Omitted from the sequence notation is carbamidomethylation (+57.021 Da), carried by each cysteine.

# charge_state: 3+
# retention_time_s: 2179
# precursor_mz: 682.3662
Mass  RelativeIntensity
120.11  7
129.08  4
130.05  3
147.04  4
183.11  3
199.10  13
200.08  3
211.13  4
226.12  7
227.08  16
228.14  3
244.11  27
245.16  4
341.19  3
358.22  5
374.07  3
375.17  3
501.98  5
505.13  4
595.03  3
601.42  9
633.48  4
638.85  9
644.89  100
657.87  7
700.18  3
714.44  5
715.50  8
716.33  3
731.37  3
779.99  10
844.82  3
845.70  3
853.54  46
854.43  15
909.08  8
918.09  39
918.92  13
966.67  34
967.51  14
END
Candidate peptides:
- IPEFEQLWRDILFNPK [99%]
Modifications: none
Elemental formula: C98H145N23O25
Calculated monoisotopic mass: 2044.0782 Da
Precursor error: -0.7 ppm
Bonds covered: 12 of 15
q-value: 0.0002
Order not shown by the fragments: Q6-L7, R9-D10
Assigned peaks:
- F immonium, 120.11
- y1-H2O, 129.08
- y1, 147.04
- a2, 183.11
- b2, 211.13
- y2-H2O, 226.12
- y2-NH3, 227.08
- y2, 244.11
- y3-NH3, 341.19
- y3, 358.22
- y8^2, 501.98
- y4, 505.13
- y9^2, 595.03
- y5-NH3, 601.42
- y15-H2O^3, 638.85
- y15^3, 644.89
- b10^2, 657.87
- y11^2, 715.50
- y6, 731.37
- y12^2, 779.99
- y13^2, 853.54
- y14-H2O^2, 909.08
- y14^2, 918.09
- y15^2, 966.67

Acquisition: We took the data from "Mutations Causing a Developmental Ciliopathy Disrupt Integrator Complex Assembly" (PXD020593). The study's record names Drosophila melanogaster and Homo sapiens. The digesting enzyme was trypsin. Run on Orbitrap Fusion. MS2 resolution: low (0.5 m/z tolerance).